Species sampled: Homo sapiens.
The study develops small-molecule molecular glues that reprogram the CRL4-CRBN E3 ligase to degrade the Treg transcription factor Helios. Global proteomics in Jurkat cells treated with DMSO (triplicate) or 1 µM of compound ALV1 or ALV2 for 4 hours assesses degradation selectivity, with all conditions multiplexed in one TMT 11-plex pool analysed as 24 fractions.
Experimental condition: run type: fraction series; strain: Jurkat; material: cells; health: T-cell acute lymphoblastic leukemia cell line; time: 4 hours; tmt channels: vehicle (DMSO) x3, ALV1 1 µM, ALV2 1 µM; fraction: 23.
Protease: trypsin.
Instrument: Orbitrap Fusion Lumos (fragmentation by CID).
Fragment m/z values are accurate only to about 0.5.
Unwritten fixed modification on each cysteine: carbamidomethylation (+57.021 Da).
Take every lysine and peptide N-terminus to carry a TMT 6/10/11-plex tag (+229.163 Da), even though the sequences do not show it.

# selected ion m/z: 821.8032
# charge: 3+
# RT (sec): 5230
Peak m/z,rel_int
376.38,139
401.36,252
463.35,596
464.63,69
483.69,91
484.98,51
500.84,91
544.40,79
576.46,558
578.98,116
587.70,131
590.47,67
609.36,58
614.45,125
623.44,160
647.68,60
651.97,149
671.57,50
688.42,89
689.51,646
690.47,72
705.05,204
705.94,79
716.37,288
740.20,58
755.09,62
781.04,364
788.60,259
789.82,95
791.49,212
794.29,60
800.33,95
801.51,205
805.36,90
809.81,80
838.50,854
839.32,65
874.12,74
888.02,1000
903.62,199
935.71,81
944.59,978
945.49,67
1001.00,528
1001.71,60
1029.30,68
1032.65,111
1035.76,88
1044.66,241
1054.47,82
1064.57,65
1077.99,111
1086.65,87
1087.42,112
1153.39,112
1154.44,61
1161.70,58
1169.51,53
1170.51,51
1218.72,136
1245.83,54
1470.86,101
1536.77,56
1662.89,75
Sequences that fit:
#1 KVDAQSSAGEEDVLLSK: firm
Modified residues: only the fixed ones | Formula: C98[13C]12H186N23[15N]3O36 | Precursor error: +1.7 ppm | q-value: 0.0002 | Source protein: Ubiquitin carboxyl-terminal hydrolase 32 (USP32, Q8NFA0) | Residues: 1344-1360 | Protein's organism: Homo sapiens
Annotated peaks: 376.38: y1+ | 401.36: b3++ | 463.35: y2+ | 500.84: b5++ | 544.40: b6++ | 576.46: y3+ | 614.45: b8-H2O++ | 623.44: b8++ | 651.97: b9++ | 671.57: y4-H2O+ | 689.51: y4+ | 690.47: y4+ isotope | 716.37: b10++ | 781.04: b11++ | 788.60: y5+ | 801.51: b3+ | 838.50: b12++ | 888.02: b13++ | 903.62: y6+ | 935.71: b14-H2O++ | 944.59: b14++ | 1001.00: b15++ | 1032.65: y7+ | 1035.76: b16-H2O++ | 1044.66: b16++ | 1161.70: y8+ | 1218.72: y9+ | 1245.83: b8+ | 1662.89: y14+